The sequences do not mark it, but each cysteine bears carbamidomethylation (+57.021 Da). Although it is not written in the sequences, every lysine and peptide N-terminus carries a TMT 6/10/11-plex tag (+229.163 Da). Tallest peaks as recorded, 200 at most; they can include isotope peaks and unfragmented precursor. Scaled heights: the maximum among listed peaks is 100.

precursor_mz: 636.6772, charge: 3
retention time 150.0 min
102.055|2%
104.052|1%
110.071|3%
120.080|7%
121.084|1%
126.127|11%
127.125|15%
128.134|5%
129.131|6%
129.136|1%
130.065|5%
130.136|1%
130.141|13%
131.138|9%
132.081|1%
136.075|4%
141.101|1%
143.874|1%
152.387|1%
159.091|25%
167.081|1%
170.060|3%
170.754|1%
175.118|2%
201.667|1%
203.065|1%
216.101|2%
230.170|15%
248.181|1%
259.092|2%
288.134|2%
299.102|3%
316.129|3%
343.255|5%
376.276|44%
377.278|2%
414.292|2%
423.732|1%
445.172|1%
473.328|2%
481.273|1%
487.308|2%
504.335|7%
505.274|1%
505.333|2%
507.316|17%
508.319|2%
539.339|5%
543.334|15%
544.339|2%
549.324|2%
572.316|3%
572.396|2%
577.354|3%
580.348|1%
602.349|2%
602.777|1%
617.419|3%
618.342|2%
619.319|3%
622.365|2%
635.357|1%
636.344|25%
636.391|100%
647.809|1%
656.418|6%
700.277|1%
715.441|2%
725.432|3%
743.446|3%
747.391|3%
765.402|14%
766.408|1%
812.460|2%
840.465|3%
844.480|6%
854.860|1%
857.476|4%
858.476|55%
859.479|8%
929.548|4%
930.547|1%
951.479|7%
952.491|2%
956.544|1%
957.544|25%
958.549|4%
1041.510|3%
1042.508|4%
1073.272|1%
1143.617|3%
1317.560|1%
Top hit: LAEISDVWEEMK
Confidence: 0.99
Alternative assignments: none
Elemental formula: C80[13C]8H140N16[15N]2O26S | Calculated mass: 1907.0116 Da | Bonds covered: 10 of 11 | From protein: Spectrin beta chain (SPTBN1, A0ABI7VQT8) | Location: 1037-1048 | Measured neutral mass: 1907.010 Da | Order not shown by the fragments: none
What each peak is:
| m/z | ion |
|---|---|
| 102.055 | imm(E) |
| 104.052 | imm(M) |
| 126.127 | tag reporter |
| 127.125 | tag reporter |
| 128.134 | tag reporter |
| 129.131 | tag reporter |
| 129.136 | tag reporter |
| 130.136 | tag reporter |
| 130.141 | tag reporter |
| 131.138 | tag reporter |
| 159.091 | imm(W) |
| 203.065 | internal SD |
| 230.170 | cleaved tag |
| 259.092 | internal EE |
| 288.134 | internal WE-CO |
| 316.129 | internal WE |
| 343.255 | b(1) |
| 376.276 | y(1) |
| 377.278 | y(1) isotope |
| 414.292 | b(2) |
| 445.172 | internal WEE |
| 507.316 | y(2) |
| 508.319 | y(2) isotope |
| 543.334 | b(3) |
| 544.339 | b(3) isotope |
| 618.342 | y(3)-H2O |
| 656.418 | b(4) |
| 725.432 | b(5)-H2O |
| 743.446 | b(5) |
| 747.391 | y(4)-H2O |
| 765.402 | y(4) |
| 766.408 | y(4) isotope |
| 840.465 | b(6)-H2O |
| 858.476 | b(6) |
| 859.479 | b(6) isotope |
| 929.548 | a(7) |
| 930.547 | a(7) isotope |
| 951.479 | y(5) |
| 957.544 | b(7) |
| 958.549 | b(7) isotope |
| 1143.617 | b(8) |

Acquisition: Sample from Felis catus. The sample: material: kidney medulla. Digestion enzyme: trypsin. Instrument = Orbitrap Fusion Lumos.